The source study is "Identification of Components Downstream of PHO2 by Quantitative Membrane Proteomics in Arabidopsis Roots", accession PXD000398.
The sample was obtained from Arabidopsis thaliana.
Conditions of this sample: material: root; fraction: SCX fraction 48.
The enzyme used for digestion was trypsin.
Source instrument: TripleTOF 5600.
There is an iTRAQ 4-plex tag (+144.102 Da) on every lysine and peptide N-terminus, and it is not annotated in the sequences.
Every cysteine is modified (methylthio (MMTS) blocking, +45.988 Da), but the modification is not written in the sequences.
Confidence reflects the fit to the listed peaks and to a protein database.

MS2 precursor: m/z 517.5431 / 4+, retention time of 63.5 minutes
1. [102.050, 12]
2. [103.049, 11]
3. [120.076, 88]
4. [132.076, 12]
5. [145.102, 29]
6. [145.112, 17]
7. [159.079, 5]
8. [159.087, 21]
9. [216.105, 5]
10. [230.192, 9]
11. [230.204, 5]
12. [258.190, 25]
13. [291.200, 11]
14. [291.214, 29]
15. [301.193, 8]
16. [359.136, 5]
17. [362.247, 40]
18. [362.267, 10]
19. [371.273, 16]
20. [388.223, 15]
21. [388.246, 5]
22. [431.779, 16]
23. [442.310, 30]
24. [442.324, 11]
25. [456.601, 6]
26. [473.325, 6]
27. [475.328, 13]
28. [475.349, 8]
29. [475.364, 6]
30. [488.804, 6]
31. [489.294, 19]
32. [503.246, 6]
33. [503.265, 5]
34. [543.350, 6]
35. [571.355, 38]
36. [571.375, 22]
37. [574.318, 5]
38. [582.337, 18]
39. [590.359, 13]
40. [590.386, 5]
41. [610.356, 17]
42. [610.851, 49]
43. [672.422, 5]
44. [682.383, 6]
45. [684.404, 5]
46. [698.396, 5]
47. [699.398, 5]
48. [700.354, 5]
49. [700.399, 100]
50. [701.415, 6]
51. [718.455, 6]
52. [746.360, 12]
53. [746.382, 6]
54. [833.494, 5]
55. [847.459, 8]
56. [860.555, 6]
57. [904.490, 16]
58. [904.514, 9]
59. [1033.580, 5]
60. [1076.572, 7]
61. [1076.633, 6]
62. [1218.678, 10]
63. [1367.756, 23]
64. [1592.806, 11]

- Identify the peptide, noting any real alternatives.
  1) ILAEEFGWDKDLAK - very strong

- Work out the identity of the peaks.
  y1 = 291.214 | y2 = 362.247 | y3 = 475.328 | y4 = 590.359 | y5²⁺ = 431.779 | y6²⁺ = 489.294 | y7²⁺ = 582.337 | y8²⁺ = 610.851 | y9 = 1367.756 | b1 = 258.190 | b2 = 371.273 | b3 = 442.310 | b4 = 571.355 | b5 = 700.399 | b6 = 847.459 | b7 = 904.490 | b11 = 1592.806 | b5-H2O = 682.383 | int GWD = 359.136

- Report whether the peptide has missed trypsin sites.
  Missed sites: 1, after K10.

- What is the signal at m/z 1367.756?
  The peak at m/z 1367.756 comes from y9, that is, the last 9 residues (FGWDKDLAK), charge 1+.